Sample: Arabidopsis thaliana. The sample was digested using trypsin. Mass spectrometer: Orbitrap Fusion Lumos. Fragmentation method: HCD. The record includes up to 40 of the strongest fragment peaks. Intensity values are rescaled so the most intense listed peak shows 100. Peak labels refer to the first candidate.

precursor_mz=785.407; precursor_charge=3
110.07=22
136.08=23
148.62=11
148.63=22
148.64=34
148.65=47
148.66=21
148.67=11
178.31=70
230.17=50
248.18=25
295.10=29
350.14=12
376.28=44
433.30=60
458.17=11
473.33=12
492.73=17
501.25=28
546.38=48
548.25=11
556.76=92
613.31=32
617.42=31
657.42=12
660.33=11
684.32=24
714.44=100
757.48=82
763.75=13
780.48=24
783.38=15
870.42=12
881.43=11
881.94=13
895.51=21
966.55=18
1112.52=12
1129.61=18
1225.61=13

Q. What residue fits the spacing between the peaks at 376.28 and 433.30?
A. It works out to 57.02, which fits glycine (G) (residue mass 57.02).

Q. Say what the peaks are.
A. {"376.28": "y_1 +K[TMT6plex]", "433.30": "y_2 +G", "546.38": "y_3 +I", "617.42": "y_4 +A", "780.48": "y_5 +Y", "895.51": "y_6 +N[Deamidated]", "966.55": "y_7 +A", "1129.61": "y_8 +Y", "684.32": "b_4", "783.38": "b_5 +V", "870.42": "b_6 +S", "492.73": "b_7++ +N", "1112.52": "b_8 +Q", "556.76": "b_8++", "1225.61": "b_9 +L", "613.31": "b_9++", "548.25": "b_8-NH3++", "350.14": "internal YAN[Deamidated]", "110.07": "Imm-H", "136.08": "Imm-Y", "230.17": "intact tag"}

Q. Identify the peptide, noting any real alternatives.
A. [TMT6plex]-DHSDVSNQLYAN[Deamidated]YAIGK[TMT6plex]
Chance of being right: 99%

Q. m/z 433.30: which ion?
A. m/z 433.30 is labelled y_2, which refers to the last 2 residues (GK), charge 1+.

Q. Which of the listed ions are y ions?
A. y1, y2, y3, y4, y5, y6, y7 and y8.